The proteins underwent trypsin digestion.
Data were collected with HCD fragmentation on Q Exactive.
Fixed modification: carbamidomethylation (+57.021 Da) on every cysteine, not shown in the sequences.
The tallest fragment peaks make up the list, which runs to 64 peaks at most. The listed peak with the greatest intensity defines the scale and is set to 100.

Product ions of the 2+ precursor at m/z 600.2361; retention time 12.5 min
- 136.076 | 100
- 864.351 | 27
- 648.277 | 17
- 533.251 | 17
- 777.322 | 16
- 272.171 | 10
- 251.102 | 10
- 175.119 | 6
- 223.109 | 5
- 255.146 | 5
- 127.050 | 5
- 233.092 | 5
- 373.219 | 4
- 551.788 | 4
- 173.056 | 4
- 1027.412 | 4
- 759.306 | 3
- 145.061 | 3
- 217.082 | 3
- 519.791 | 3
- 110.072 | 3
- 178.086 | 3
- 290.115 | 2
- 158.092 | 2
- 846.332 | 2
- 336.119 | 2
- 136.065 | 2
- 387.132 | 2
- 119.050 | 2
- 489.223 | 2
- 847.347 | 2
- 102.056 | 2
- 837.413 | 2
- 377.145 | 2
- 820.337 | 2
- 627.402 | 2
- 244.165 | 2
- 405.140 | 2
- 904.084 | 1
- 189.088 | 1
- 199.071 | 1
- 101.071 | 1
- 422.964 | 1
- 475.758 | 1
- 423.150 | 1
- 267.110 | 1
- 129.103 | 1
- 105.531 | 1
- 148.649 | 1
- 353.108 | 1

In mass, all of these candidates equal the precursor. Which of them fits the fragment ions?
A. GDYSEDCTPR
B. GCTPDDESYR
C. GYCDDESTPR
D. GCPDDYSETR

Best fit: A
The b and y ion matches total 11 for A, 1 for B, 3 for C and 1 for D.

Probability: 99%
Peak annotations: {"immonium Y": 136.076, "y7": 864.351, "y5": 648.277, "y4": 533.251, "y6": 777.322, "y2": 272.171, "YS internal": 251.102, "y1": 175.119, "YS-CO internal": 223.109, "y2-NH3": 255.146, "YS-H2O internal": 233.092, "y3": 373.219, "b2": 173.056, "y8": 1027.412, "y6-H2O": 759.306, "a2": 145.061, "SE internal": 217.082, "y1-NH3": 158.092, "y7-H2O": 846.332, "b3": 336.119, "immonium E": 102.056, "b4-H2O": 405.140, "SE-CO internal": 189.088, "SE-H2O internal": 199.071, "b4": 423.150}